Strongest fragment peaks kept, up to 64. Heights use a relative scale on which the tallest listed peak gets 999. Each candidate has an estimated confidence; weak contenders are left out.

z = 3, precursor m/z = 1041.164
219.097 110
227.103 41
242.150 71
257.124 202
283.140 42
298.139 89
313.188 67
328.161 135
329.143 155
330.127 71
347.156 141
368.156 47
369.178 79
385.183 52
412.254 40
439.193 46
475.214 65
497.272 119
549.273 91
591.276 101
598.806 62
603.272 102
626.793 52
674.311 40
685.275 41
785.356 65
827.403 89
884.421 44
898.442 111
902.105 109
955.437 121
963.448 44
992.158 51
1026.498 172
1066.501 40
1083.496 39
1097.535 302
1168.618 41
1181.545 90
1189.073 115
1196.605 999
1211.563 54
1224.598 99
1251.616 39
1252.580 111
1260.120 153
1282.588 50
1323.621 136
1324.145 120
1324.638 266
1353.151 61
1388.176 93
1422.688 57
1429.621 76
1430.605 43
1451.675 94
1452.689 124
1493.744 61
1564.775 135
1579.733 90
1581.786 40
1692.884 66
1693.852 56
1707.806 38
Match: GLAAVDYHAQAVPEAAKPANTGEDAAQGAQAE
P(correct): 99%
Calculated mass: 3120.4748 Da | Share of listed intensity explained: 73% | Bonds covered: 18 of 31 | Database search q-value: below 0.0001 | Neutral mass: 3120.470 Da | Stretches of unproven order: G1-A3, D6-H8, P13-E14, P18-D24, G28-A29, A31-E32
Fragment ions: b_12+ 1196.61 | b_11+ 1097.54 | b_27++ isotope 1324.64 | int. AQG 257.12 | b_10+ 1026.50 | y_3-H2O+ 329.14 | b_26++ 1260.12 | y_3+ 347.16 | int. AAQG 328.16 | b_16+ 1564.78 | b_27++ 1324.15 | int. PEAAK 497.27 | b_24++ 1189.07 | b_9+ 898.44 | y_2+ 219.10 | y_6+ 603.27 | b_25++ 1224.60 | b_29++ 1388.18 | b_11++ 549.27 | b_8+ 827.40 | int. PEA 298.14 | int. PEAA 369.18 | y_15+ 1429.62 | b_3+ 242.15 | y_3-NH3+ 330.13 | b_4+ 313.19 | b_17+ 1692.88 | y_5+ 475.21 | b_12++ 598.81 | b_15+ 1493.74 | b_14+ 1422.69 | int. QGAQ 385.18 | y_20++ 963.45 | int. PAN 283.14 | int. PE 227.10 | a_12+ 1168.62 | y_7+ 674.31 | b_5+ 412.25

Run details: Organism of origin: Paracoccus denitrificans SD1. Sample details: material: cells. Protease used: trypsin. MS/MS on Orbitrap Exploris 480, fragmentation by HCD.